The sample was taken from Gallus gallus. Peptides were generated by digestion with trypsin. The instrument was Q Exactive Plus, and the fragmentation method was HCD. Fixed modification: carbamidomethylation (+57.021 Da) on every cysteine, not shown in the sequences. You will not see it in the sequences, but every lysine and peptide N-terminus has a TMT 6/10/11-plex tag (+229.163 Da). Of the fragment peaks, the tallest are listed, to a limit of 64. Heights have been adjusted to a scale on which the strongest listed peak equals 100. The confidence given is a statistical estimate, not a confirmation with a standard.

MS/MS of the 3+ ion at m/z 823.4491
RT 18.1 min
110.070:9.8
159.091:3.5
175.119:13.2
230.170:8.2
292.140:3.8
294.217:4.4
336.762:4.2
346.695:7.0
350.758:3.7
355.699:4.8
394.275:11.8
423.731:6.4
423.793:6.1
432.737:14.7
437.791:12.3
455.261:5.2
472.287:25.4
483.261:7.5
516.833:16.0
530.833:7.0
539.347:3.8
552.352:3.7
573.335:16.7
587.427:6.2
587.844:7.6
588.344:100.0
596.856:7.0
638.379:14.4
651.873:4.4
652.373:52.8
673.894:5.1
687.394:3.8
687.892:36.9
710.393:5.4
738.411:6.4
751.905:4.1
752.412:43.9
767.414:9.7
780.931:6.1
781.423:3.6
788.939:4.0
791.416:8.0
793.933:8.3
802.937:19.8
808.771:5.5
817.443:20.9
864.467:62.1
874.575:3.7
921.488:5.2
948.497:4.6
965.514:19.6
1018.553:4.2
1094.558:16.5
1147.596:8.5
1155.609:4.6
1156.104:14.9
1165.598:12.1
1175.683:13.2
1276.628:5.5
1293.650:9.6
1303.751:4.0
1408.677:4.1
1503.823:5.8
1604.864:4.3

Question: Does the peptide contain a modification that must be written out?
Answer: Modifications to report: none.

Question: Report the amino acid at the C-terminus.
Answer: Arginine, written R.

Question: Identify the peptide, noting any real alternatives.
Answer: KLSSWDQAETPGHTPSLR
Assignment confidence: 0.99

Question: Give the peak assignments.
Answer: y1 = 175.119; y4 = 472.287; y5 = 573.335; y6 = 710.393; y6 2+ = 355.699; y7 = 767.414; y8 = 864.467; y8 2+ = 432.737; y9 = 965.514; y9 2+ = 483.261; y10 = 1094.558; y11 = 1165.598; y12 = 1293.650; y13 = 1408.677; b1 = 587.427; b1 2+ = 294.217; b2 2+ = 350.758; b3 2+ = 394.275; b4 = 874.575; b4 2+ = 437.791; b5 2+ = 530.833; b6 = 1175.683; b6 2+ = 588.344; b7 = 1303.751; b7 2+ = 652.373; b8 2+ = 687.892; b9 = 1503.823; b9 2+ = 752.412; b10 = 1604.864; b10 2+ = 802.937; b13 2+ = 948.497; y4-NH3 = 455.261; y6-H2O 2+ = 346.695; y8-H2O 2+ = 423.731; y12-NH3 = 1276.628; b10-H2O 2+ = 793.933; parent-H2O 3+ = 817.443; PGH internal = 292.140; imm H = 110.070; imm W = 159.091; cleaved tag = 230.170